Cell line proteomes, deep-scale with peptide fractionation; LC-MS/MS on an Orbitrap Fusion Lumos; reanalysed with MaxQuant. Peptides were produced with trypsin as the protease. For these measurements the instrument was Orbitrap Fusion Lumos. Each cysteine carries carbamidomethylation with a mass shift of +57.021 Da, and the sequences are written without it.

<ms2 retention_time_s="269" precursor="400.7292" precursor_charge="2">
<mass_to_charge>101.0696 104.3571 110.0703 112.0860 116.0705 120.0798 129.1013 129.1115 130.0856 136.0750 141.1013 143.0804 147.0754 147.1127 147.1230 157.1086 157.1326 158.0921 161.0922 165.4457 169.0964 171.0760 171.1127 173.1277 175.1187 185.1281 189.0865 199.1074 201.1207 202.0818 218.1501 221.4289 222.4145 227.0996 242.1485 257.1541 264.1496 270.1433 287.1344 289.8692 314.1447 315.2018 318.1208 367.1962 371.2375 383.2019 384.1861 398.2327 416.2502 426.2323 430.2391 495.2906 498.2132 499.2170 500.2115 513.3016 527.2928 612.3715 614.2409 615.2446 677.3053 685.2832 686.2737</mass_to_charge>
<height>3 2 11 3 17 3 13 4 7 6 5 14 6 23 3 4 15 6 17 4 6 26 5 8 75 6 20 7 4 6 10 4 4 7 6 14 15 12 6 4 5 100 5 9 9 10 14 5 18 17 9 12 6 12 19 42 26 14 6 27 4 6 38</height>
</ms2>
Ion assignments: 147.1127 -> y1; 218.1501 -> y2; 315.2018 -> y3; 416.2502 -> y4; 513.3016 -> y5; 257.1541 -> y5^2+; 612.3715 -> y6; 189.0865 -> b2; 129.1013 -> y1-H2O; 130.0856 -> y1-NH3; 201.1207 -> y2-NH3; 495.2906 -> y5-H2O; 171.0760 -> b2-H2O; 270.1433 -> b3-H2O; 367.1962 -> b4-H2O; 161.0922 -> a2; 141.1013 -> PA-CO internal; 169.0964 -> PA internal; 171.1127 -> PT-CO internal; 199.1074 -> PT internal
Likeliest peptide: STVPTPAK
Confidence: 0.99
Other contenders: none in contention
PTMs: none | Theoretical neutral mass: 799.4440 Da | Precursor error: -0.2 ppm | Share of listed intensity explained: 44% | Observed mass: 799.444 Da | Residues whose order the peaks leave open: S1-T2